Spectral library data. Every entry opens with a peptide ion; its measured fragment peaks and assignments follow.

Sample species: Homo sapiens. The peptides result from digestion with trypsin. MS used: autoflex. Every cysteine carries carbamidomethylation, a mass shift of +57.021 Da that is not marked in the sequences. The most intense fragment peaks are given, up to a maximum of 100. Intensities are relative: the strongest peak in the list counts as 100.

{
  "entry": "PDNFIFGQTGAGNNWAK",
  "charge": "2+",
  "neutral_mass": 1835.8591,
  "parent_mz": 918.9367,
  "peakList": {"1429.609": 15, "1365.688": 11, "1363.706": 13, "1316.521": 31, "1260.613": 12, "1250.593": [61, "y12"], "1184.560": 15, "1169.464": 44, "1162.547": 29, "1161.535": 11, "1138.153": 9, "1103.520": [65, "y11"], "1103.472": 10, "1070.514": 9, "1046.504": [22, "y10"], "1020.486": [18, "b9"], "1016.547": 100, "1014.474": 13, "1003.462": [13, "b9-NH3"], "992.430": 10, "945.520": 13, "921.924": 9, "921.493": 18, "921.370": 11, "915.674": 11, "910.928": 32, "910.414": [15, "prec-NH3++"], "909.938": [32, "prec-H2O++"], "909.456": 13, "907.762": 10, "902.405": [16, "b8-NH3"], "889.902": 13, "884.769": 15, "879.419": 10, "868.393": 13, "856.386": 11, "855.403": 10, "850.417": 10, "846.396": 10, "837.392": 10, "834.436": 10, "834.393": 14, "829.404": 10, "826.409": 21, "825.891": 11, "825.357": 13, "824.339": 86, "819.416": 10, "818.400": 35, "817.393": [13, "y8"], "810.857": 11, "807.362": 13, "800.379": [10, "y8-NH3"], "795.418": 11, "795.387": 18, "789.358": 10, "777.346": 11, "760.368": [49, "y7"], "756.900": 16, "741.439": 11, "740.432": 10, "734.355": [34, "b6"], "729.380": 59, "725.276": 11, "719.316": 10, "718.395": 10, "717.319": [17, "b6-NH3"], "690.337": 24, "689.343": [22, "y6"], "677.272": 10, "671.413": 13, "661.283": 20, "653.395": 10, "649.267": 13, "634.255": 14, "602.318": 9, "590.243": 12, "588.292": 34, "587.278": [94, "b5"], "578.202": 19, "566.266": 11, "562.200": 11, "559.284": [24, "a5"], "549.750": 11, "536.346": 10, "534.340": 13, "524.343": 25, "519.287": 11, "504.282": 11, "500.209": 10, "474.194": [49, "b4"], "446.203": [48, "a4"], "421.241": 15, "395.171": 11, "388.256": 15, "383.260": 12, "374.245": 10, "340.207": 14, "327.124": [12, "b3"], "296.200": 13}
}
Probability correct: 99%

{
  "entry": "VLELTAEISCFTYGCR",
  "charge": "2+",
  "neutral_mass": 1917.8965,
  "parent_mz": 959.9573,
  "peakList": {"1513.695": 8, "1366.559": 9, "1363.603": [7, "y11"], "1336.694": 8, "1294.516": 10, "1292.531": [21, "y10"], "1232.121": 14, "1223.609": 23, "1171.635": 9, "1166.589": 14, "1165.488": 24, "1163.511": 8, "1163.493": [20, "y9"], "1101.531": 10, "1053.400": 14, "1051.393": 8, "1050.488": 8, "1050.414": [100, "y8"], "1050.094": 7, "993.571": 9, "964.382": 21, "957.547": 8, "952.014": 8, "951.527": 11, "922.442": 12, "910.916": 14, "903.489": 10, "902.413": 11, "869.496": [13, "b8"], "854.881": 12, "852.512": 12, "852.498": 7, "851.522": 7, "851.478": [22, "b8-H2O"], "827.397": 10, "822.878": 8, "807.411": 10, "803.368": 8, "803.341": [13, "y6"], "797.441": 9, "790.373": 15, "778.403": 7, "769.397": 9, "757.419": 8, "756.401": [18, "b7"], "753.451": 8, "753.434": 9, "744.346": 9, "738.405": [9, "b7-H2O"], "722.353": 12, "684.332": 8, "668.429": 10, "657.344": 9, "657.332": 9, "656.301": 8, "644.334": 21, "627.381": 9, "627.365": [28, "b6"], "625.314": 22, "612.302": 9, "609.363": [11, "b6-H2O"], "601.335": 10, "598.298": 10, "580.322": 7, "557.340": 13, "557.223": 16, "556.330": [43, "b5"], "555.232": [45, "y4"], "538.329": [17, "b5-H2O"], "529.303": 7, "529.284": 7, "527.250": 11, "527.221": 7, "520.275": 9, "514.726": 9, "512.292": 11, "510.319": 9, "510.283": 10, "499.323": 9, "488.242": 16, "486.285": 14, "483.284": 9, "455.289": [8, "b4"], "449.240": 8, "447.229": 8, "429.300": 8, "426.249": 12, "425.243": 7, "417.226": 12, "397.215": 17, "392.175": [19, "y3"], "392.165": 26, "387.220": 20, "383.257": 11, "342.198": [15, "b3"], "335.147": [10, "y2"], "285.197": 12, "284.124": 11, "243.130": 21, "185.171": 12}
}
Probability correct: 99%

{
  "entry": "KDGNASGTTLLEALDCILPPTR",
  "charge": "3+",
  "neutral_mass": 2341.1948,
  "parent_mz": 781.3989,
  "peakList": {"1284.666": [5, "y11"], "1258.639": 3, "1258.620": [2, "b13"], "1187.591": [4, "b12"], "1155.620": [3, "y10"], "1086.598": 2, "1085.559": 2, "1084.584": [6, "y9"], "1060.563": 3, "1058.549": [8, "b11"], "971.491": [11, "y8"], "946.463": 6, "945.473": [6, "b10"], "945.453": 4, "937.973": 9, "936.993": 2, "936.970": [6, "b18++"], "928.461": [4, "b18-NH3++"], "927.962": [3, "b18-H2O++"], "922.445": 2, "921.934": 2, "905.469": 2, "893.926": 2, "880.930": [11, "b17++ M+1"], "880.428": [6, "b17++"], "872.422": 4, "871.421": [3, "b17-H2O++"], "867.451": 2, "867.432": 5, "866.925": 3, "866.433": 2, "864.401": 2, "858.418": 3, "856.471": [7, "y7"], "845.919": 2, "834.925": 8, "832.368": [4, "b9"], "827.397": 2, "824.866": 2, "824.384": [10, "b16++ M+1"], "823.889": [6, "b16++"], "820.916": 2, "817.396": 2, "816.380": 3, "814.730": 2, "814.376": [3, "b9-H2O"], "812.413": 2, "809.883": 3, "793.405": 2, "792.867": 3, "792.413": 6, "791.915": 3, "778.676": 2, "778.376": 14, "776.727": 2, "770.375": 2, "766.883": 3, "761.382": 2, "743.871": [11, "b15++"], "731.326": [4, "b8"], "726.739": 2, "725.392": 3, "711.005": 4, "702.362": 2, "696.436": [11, "y6"], "693.362": 2, "686.357": [5, "b14++"], "677.358": [2, "b14-H2O++"], "672.356": 3, "641.384": 2, "629.833": 2, "629.809": [10, "b13++"], "628.332": 2, "622.304": 3, "617.290": 2, "616.819": 4, "616.317": 3, "607.814": 2, "594.295": [8, "b12++"], "585.789": [5, "b12-NH3++"], "585.350": 2, "583.354": [19, "y5"], "580.303": 2, "578.312": [2, "y10++"], "573.276": 2, "573.259": [2, "b6"], "550.282": 2, "545.762": 2, "528.751": 2, "511.760": 2, "504.299": 2, "486.264": 2, "486.226": [3, "b5"], "472.292": 2, "470.269": [100, "y4"], "464.231": [2, "b10-H2O++"], "430.189": 3, "389.146": [3, "int(LDC)"], "388.211": 4, "373.218": [7, "y3"]}
}
Probability correct: 99%